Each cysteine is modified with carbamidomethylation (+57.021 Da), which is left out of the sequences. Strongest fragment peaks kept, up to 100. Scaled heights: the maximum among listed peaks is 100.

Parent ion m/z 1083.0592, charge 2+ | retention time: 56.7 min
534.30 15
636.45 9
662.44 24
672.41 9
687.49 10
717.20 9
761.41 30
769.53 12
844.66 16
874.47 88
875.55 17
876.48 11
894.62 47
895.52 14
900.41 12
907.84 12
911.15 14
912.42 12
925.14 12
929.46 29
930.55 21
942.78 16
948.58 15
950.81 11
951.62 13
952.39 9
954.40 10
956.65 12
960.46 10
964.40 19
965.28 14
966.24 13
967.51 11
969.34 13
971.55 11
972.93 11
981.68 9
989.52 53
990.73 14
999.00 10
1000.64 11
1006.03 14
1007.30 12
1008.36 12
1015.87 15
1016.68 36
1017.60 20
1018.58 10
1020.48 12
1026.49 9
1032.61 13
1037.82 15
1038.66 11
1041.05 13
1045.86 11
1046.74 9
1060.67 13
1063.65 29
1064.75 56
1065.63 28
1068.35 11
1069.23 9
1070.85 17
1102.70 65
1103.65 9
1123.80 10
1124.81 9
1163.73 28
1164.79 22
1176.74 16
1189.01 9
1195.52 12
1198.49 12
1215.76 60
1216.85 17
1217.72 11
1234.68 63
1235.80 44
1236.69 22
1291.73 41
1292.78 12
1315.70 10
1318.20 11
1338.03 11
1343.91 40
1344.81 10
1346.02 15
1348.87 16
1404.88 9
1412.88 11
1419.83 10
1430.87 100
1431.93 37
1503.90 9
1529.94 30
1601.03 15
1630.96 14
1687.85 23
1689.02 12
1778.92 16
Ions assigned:
| m/z | ion |
|---|---|
| 1430.87 | y13 |
| 874.47 | y8 |
| 1102.70 | y10 |
| 1215.76 | y11 |
| 989.52 | y9 |
| 1291.73 | b12 |
| 1343.91 | y12 |
| 1431.93 | y13 13C |
| 1529.94 | y14 |
| 761.41 | y7 |
| 1063.65 | b10 |
| 662.44 | y6 |
| 875.55 | y8 13C |
| 1216.85 | y11 13C |
| 1176.74 | b11 |
| 844.66 | y16²⁺ |
| 1601.03 | y15 |
| 534.30 | y5 |
| 1292.78 | b12 13C |
| 1412.88 | y13-H2O |
| 971.55 | y9-H2O |
| 1344.81 | y12 13C |
| 1103.65 | y10 13C |
| 1404.88 | b13 |
| 1503.90 | b14 |
| 636.45 | b6 |
| 672.41 | y12²⁺ |
Leading candidate: GYQESAVSKILDLVQNASSR
Confidence: almost certain
Elemental formula: C92H153N27O33; Theoretical neutral mass: 2164.1124 Da; Precursor error: -4.0 ppm; Cleavages seen: 12 of 19; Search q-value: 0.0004; From protein: Cadmium, zinc and cobalt-transporting ATPase (cadA, O32219); Protein positions: 284-303

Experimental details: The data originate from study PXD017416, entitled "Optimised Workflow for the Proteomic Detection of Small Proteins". Source species: Bacillus subtilis subsp. subtilis str. 168. Recorded for this sample: strain: 168 trp+; material: cells (intracellular proteins); extract: Arg-C digest; method: LTQ Orbitrap Elite, CID. The technique used to fragment the peptides was CID. Fragment tolerance: 0.5 m/z.